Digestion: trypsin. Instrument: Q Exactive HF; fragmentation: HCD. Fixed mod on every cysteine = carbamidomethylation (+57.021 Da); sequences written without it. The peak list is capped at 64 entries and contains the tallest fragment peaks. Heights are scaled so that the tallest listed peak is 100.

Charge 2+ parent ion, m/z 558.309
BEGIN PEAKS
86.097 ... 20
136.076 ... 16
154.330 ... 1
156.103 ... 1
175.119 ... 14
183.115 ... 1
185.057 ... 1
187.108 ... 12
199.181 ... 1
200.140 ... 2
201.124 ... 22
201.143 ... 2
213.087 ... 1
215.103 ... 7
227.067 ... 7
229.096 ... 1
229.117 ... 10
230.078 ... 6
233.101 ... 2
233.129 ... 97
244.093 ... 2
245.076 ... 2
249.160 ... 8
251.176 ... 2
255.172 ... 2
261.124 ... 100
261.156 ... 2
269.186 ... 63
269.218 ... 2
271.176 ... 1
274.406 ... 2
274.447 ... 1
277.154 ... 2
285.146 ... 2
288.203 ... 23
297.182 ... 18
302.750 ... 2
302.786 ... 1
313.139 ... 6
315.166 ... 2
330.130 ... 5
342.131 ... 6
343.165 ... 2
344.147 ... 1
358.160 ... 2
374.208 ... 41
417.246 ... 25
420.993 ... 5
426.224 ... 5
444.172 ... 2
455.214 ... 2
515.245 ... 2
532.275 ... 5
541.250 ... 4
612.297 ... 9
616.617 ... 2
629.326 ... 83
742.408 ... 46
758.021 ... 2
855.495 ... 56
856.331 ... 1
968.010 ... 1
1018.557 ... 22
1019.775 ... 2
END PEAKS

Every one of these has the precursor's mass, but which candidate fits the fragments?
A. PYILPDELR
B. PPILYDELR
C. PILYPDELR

Option A. b and y ions matched in the spectrum: 11 for A, 5 for B and 7 for C.

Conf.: 99%
Matched peaks:
y(1) +R	175.119
y(2) +L	288.203
y(3) +E	417.246
y(4) +D	532.275
y(5) +P	629.326
y(5)(2+)	315.166
y(6) +L	742.408
y(7) +I	855.495
y(8) +Y	1018.557
b(2) +PY	261.124
b(3) +I	374.208
y(2)-NH3	271.176
y(4)-NH3	515.245
y(5)-NH3	612.297
a(2)	233.129
internal-PD	213.087
internal-DE-H2O	227.067
internal-DE	245.076
internal-YI-CO	249.160
internal-YI	277.154
internal-PDE	342.131
internal-DEL	358.160
internal-LPDE	455.214
immonium L/I	86.097
immonium Y	136.076